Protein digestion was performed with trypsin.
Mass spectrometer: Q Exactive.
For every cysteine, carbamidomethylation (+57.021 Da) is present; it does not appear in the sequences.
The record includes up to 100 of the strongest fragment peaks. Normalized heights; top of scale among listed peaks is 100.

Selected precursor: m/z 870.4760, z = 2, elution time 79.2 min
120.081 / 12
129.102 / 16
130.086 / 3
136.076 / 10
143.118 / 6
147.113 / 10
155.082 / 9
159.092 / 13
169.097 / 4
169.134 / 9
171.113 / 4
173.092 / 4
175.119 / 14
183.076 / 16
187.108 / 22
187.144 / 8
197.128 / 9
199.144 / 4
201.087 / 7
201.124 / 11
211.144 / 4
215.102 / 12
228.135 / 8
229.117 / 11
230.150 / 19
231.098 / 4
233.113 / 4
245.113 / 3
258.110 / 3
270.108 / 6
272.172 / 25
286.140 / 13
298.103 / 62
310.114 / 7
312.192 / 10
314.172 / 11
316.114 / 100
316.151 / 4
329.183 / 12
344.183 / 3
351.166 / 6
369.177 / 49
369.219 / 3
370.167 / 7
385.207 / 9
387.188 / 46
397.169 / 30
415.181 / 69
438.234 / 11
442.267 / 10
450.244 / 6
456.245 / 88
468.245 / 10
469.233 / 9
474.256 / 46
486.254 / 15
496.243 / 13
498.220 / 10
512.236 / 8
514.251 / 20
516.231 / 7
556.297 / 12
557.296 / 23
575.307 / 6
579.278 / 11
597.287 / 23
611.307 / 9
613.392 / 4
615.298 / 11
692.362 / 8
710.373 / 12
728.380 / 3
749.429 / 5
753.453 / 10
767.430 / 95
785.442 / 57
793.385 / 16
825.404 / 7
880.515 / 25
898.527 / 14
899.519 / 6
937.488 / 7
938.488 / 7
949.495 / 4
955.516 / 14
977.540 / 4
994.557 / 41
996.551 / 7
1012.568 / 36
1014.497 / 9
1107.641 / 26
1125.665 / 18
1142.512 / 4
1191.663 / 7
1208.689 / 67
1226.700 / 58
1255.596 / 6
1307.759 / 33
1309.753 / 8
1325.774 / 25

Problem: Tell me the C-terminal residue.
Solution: Lysine [K].

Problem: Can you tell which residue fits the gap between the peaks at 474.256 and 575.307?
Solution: The residue matching the gap of 101.051 is threonine (T), residue mass 101.048.

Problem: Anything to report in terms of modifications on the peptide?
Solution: No modifications to list.

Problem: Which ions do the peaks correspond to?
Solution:
- y1 +K, 147.113
- y4 +PET, 474.256
- y5 +T, 575.307
- y7 +PL, 785.442
- y8 +L, 898.527
- y9 +N, 1012.568
- y10 +L, 1125.665
- y11 +T, 1226.700
- y12 +V, 1325.774
- b2 +EA, 201.087
- b3 +D, 316.114
- b4 +V, 415.181
- b5 +V, 514.251
- b6 +T, 615.298
- b7 +L, 728.380
- b9 +NL, 955.516
- y1-H2O, 129.102
- y1-NH3, 130.086
- y2-H2O, 230.150
- y4-H2O, 456.245
- y5-H2O, 557.296
- y7-H2O, 767.430
- y8-H2O, 880.515
- y9-H2O, 994.557
- y10-H2O, 1107.641
- y11-H2O, 1208.689
- y12-H2O, 1307.759
- b2-H2O, 183.076
- b3-H2O, 298.103
- b4-H2O, 397.169
- b5-H2O, 496.243
- b6-H2O, 597.287
- b7-H2O, 710.373
- b8-NH3, 825.404
- b9-NH3, 938.488
- a2, 173.092
- a4, 387.188
- a5, 486.254
- internal DV-CO, 187.108
- internal VV, 199.144
- internal VT, 201.124
- internal LP, 211.144
- internal DV, 215.102
- internal LN, 228.135
- internal ET, 231.098
- internal ADV, 286.140
- internal PLT, 312.192
- internal DVV, 314.172
- internal TLN, 329.183
- internal ADVV, 385.207
- internal TLNL, 442.267

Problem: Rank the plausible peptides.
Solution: EADVVTLNLPLTPETK - firm, 99%

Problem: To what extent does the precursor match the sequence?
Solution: Theoretical m/z 870.4749; mass error +1.2 ppm.

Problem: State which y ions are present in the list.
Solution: y1, y4, y5, y7, y8, y9, y10, y11 and y12.